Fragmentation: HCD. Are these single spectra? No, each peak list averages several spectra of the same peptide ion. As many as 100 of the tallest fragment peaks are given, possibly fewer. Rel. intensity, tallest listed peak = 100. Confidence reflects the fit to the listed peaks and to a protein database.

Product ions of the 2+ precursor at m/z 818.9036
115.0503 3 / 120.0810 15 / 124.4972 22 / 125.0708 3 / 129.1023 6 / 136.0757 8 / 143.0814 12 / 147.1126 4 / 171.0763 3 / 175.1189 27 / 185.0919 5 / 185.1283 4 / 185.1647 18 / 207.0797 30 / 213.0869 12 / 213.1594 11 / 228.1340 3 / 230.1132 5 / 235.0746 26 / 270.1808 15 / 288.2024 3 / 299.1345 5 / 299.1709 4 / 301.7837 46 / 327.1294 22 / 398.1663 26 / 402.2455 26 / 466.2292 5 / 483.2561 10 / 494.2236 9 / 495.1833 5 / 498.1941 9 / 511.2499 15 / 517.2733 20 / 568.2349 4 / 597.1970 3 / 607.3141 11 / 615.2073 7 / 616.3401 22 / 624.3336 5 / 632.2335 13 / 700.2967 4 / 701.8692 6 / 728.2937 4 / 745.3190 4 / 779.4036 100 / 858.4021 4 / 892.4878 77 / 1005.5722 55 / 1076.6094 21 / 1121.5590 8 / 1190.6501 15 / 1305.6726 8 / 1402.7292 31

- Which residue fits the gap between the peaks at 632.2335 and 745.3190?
  Delta = 113.0855; match: leucine or isoleucine (L/I) (residue mass 113.0841).

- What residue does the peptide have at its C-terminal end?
  Arginine, R.

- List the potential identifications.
  M[Oxidation]SPDNALIYVDNIR
Confidence: 99%

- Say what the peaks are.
  m/z 136.08: immonium Y
m/z 171.08: b2-CH4SO+
m/z 175.12: y1+
m/z 185.09: int(SP)
m/z 185.13: int(AL)
m/z 207.08: a2+
m/z 213.09: int(PD)
m/z 228.13: int(NI)
m/z 235.07: b2+
m/z 288.20: y2+
m/z 299.17: int(NAL)
m/z 327.13: int(PDN)
m/z 398.17: int(PDNA)
m/z 402.25: y3+
m/z 511.25: int(PDNAL)
m/z 517.27: y4+
m/z 568.23: b6-CH4SO+
m/z 615.21: b6-NH3+
m/z 616.34: y5+
m/z 624.33: int(PDNALI)
m/z 632.23: b6+
m/z 701.87: y12++
m/z 728.29: b7-NH3+
m/z 745.32: b7+
m/z 779.40: y6+
m/z 858.40: b8+
m/z 892.49: y7+
m/z 1005.57: y8+
m/z 1076.61: y9+
m/z 1190.65: y10+
m/z 1305.67: y11+
m/z 1402.73: y12+

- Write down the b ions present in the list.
  b2, b6, b7 and b8.

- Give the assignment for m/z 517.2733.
  For m/z 517.2733, the assignment is y4+: the last 4 residues (DNIR), charge 1+.

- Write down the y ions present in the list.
  y1, y2, y3, y4, y5, y6, y7, y8, y9, y10, y11 and y12.

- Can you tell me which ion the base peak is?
  At m/z 779.4036 the ion is y6+, which denotes the last 6 residues (YVDNIR), charge 1+.